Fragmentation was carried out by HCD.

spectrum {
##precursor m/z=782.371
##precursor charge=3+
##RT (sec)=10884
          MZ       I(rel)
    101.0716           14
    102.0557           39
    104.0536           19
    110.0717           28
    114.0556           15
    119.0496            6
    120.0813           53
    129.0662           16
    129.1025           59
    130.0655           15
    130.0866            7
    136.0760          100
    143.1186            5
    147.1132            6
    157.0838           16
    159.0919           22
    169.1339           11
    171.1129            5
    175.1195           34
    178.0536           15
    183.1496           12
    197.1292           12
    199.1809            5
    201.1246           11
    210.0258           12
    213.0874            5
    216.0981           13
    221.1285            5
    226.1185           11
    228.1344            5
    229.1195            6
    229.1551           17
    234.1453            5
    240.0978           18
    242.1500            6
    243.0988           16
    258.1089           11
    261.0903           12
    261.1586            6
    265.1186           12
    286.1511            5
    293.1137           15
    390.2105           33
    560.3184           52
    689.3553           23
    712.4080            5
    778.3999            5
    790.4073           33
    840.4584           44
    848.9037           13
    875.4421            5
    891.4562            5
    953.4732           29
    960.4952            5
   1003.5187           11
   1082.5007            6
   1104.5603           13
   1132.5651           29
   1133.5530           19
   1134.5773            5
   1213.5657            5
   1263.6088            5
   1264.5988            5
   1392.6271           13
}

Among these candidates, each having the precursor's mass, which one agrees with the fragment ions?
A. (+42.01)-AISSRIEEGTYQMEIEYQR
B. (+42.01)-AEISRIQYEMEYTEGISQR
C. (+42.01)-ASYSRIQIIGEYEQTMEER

Selected: B, (+42.01)-AEISRIQYEMEYTEGISQR. Looking at matched b and y ions, we get 2 for A, 15 for B and 3 for C.

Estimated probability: 0.99
Labelled peaks: 136.0760 = Imm-Y | 560.3184 = y5 | 840.4584 = b7 | 102.0557 = Imm-E | 175.1195 = y1 | 790.4073 = y7 | 390.2105 = y3 | 953.4732 = y8 | 1132.5651 = b9 | 689.3553 = y6 | 104.0536 = Imm-M | 243.0988 = b2 | 293.1137 = int(YE) | 114.0556 = b1 | 101.0716 = Imm-Q | 216.0981 = int(SQ) | 265.1186 = int(YT) | 261.0903 = int(EM) | 201.1246 = int(IS) | 1003.5187 = b8 | 1082.5007 = y9 | 242.1500 = int(IQ) | 1213.5657 = y10 | 171.1129 = int(GI) | 286.1511 = y2-17 | 712.4080 = b6 | 1263.6088 = b10 | 143.1186 = int(GI-28)